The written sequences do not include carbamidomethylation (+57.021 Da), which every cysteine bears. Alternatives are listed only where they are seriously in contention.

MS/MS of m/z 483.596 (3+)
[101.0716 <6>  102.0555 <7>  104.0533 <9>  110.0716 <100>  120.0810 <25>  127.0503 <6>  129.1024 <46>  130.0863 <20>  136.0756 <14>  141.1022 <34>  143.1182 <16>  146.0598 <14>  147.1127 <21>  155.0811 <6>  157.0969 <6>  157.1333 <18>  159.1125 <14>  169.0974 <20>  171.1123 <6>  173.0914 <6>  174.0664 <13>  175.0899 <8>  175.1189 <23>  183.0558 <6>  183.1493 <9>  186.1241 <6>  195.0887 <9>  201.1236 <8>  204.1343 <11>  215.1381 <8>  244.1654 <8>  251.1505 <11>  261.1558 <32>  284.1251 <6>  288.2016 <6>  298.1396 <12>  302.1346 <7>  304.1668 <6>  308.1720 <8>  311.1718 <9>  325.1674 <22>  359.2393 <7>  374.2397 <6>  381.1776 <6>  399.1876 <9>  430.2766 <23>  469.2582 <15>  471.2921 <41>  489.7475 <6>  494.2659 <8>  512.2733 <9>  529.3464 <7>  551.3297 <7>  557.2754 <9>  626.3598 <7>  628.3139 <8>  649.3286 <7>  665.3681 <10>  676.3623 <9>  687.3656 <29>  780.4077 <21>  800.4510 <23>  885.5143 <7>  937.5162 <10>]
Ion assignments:
147.1127  y1 +K
204.1343  y2 +G
261.1558  y3 +G
374.2397  y4 +L
471.2921  y5 +P
687.3656  y7 +SE
800.4510  y8 +L
937.5162  y9 +H
469.2582  y9^2
676.3623  y13^2
169.0974  b2 +PA
298.1396  b3 +E
399.1876  b4 +T
512.2733  b5 +L
649.3286  b6 +H
325.1674  b6^2
489.7475  b9^2 +LSE
129.1024  y1-18
130.0863  y1-17
186.1241  y2-18
381.1776  b4-18
494.2659  b5-18
141.1022  a2
143.1182  internal-LG-28
171.1123  internal-LG
201.1236  internal-LS
215.1381  internal-TL
251.1505  internal-LH
284.1251  internal-AET-18
302.1346  internal-AET
102.0555  imm(E)
110.0716  imm(H)
Peptide: PAETLHLSEPLGGK - 0.99
Mods: none | Theoretical neutral mass: 1447.7671 Da | Bond coverage: 12 of 13

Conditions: The sample was sourced from Homo sapiens. The sample: material: liver tissue; method: LC-MS/MS, Q Exactive HF. Peptides were fragmented with HCD.